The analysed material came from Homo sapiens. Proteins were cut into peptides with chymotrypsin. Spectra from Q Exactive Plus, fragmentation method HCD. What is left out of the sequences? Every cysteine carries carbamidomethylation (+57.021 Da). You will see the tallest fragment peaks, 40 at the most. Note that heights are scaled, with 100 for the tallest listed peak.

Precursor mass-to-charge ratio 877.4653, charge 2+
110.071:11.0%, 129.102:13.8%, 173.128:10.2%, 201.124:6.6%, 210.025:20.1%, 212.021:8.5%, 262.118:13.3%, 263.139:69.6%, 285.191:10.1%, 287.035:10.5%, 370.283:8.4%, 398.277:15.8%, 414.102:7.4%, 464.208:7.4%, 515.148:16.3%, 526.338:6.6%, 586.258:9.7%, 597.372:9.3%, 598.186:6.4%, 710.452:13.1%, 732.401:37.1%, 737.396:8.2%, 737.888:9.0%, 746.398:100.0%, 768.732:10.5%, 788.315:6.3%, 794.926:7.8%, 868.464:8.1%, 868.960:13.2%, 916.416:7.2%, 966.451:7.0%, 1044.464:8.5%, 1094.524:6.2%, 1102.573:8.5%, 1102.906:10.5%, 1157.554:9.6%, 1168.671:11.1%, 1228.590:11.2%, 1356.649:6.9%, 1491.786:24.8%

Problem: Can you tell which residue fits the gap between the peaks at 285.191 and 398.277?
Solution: The difference is 113.086, which corresponds to leucine or isoleucine (L/I), residue mass 113.084.

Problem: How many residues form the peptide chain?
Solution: The peptide has 16 residues.

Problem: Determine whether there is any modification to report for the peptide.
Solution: None.

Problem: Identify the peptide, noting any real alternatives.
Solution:
1. KGVIQAIQKSDEGHPF (confidence 99%)

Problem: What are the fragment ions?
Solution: 110.071 H immonium, 263.139 y2, 285.191 b3, 370.283 a4, 398.277 b4, 526.338 b5, 586.258 y5, 597.372 b6, 710.452 b7, 737.396 b14-18(2+), 737.888 b14-17(2+), 746.398 b14(2+), 788.315 y7, 794.926 b15(2+), 868.464 prec-18(2+), 868.960 prec-17(2+), 916.416 y8, 1044.464 y9, 1157.554 y10, 1168.671 b11, 1228.590 y11, 1356.649 y12, 1491.786 b14

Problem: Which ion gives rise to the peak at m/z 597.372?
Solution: The peak at m/z 597.372 is b6: the first 6 residues (KGVIQA), charge 1+.

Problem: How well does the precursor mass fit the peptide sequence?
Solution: The error is +0.1 ppm, given a calculated m/z of 877.4652.

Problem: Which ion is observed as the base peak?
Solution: m/z 746.398 is labelled b14(2+), which refers to the first 14 residues (KGVIQAIQKSDEGH), charge 2+.